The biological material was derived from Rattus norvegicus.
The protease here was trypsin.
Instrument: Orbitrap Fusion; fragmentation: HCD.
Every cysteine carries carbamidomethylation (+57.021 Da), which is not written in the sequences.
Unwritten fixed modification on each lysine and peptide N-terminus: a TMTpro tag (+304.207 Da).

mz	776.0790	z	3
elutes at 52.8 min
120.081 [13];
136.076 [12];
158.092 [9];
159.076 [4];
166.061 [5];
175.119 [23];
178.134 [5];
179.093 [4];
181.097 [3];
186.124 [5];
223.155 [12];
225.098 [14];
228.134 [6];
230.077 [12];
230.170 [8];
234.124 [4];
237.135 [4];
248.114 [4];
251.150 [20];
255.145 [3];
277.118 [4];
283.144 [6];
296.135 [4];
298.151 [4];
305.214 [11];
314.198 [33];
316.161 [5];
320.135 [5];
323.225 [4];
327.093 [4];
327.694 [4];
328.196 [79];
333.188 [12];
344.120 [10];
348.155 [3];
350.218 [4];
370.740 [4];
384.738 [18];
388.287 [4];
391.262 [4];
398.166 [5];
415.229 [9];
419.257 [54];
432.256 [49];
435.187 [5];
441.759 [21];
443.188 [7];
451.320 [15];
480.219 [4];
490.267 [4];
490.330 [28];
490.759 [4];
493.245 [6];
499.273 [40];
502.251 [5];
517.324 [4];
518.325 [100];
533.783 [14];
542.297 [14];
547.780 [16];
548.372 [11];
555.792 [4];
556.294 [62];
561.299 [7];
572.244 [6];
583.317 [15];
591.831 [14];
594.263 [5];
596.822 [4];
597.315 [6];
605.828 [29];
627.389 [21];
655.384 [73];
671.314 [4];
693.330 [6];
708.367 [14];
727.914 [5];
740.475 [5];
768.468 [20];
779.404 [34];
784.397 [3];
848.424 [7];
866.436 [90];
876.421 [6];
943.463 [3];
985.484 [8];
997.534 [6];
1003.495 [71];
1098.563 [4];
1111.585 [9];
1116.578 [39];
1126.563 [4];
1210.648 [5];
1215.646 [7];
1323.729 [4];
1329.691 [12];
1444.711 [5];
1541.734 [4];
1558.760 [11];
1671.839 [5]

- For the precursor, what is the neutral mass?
  Multiplying (m/z − 1.00728) by 3 gives a neutral mass of 2325.215 Da.

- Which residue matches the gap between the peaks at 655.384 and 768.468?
  The spacing of 113.084 matches leucine or isoleucine (L/I), whose residue mass is 113.084.

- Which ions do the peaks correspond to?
  120.081 → imm(F)
158.092 → y1-NH3
159.076 → SA internal
175.119 → y1
223.155 → HI-CO internal
225.098 → HS internal
228.134 → IN internal
230.077 → ND internal
237.135 → VH internal
251.150 → HI internal
277.118 → FE internal
296.135 → HSA internal
305.214 → cleaved tag
316.161 → y3-NH3
328.196 → b3 2+
333.188 → y3
344.120 → NDN internal
348.155 → AFE internal
350.218 → VHI internal
384.738 → b4 2+
391.262 → a1
415.229 → y4-NH3
419.257 → b1
432.256 → y4
435.187 → SAFE internal
441.759 → b5 2+
443.188 → NDNV internal
480.219 → HIND internal
490.267 → b6-H2O 2+
490.330 → a2
490.759 → b6-NH3 2+
493.245 → y9-H2O 2+
499.273 → b6 2+
502.251 → y9 2+
518.325 → b2
547.780 → b7-NH3 2+
556.294 → b7 2+
561.299 → y5
596.822 → b8-H2O 2+
597.315 → b8-NH3 2+
605.828 → b8 2+
627.389 → a3
655.384 → b3
708.367 → y6
740.475 → a4
768.468 → b4
779.404 → y7
848.424 → y8-H2O
866.436 → y8
985.484 → y9-H2O
997.534 → b6
1003.495 → y9
1098.563 → y10-H2O
1111.585 → b7
1116.578 → y10
1210.648 → b8
1215.646 → y11
1323.729 → b9
1329.691 → y12
1444.711 → y13
1541.734 → y14-NH3
1558.760 → y14
1671.839 → y15

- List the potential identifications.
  {"NVHINDNVLHSAFEVGTR": 0.99}

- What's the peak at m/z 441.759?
  The peak at m/z 441.759 is b5 2+: the first 5 residues (NVHIN), charge 2+.

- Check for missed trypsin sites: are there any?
  None.

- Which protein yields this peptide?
  GDP-L-fucose synthase (Gfus, G3V762), residues 90 to 107.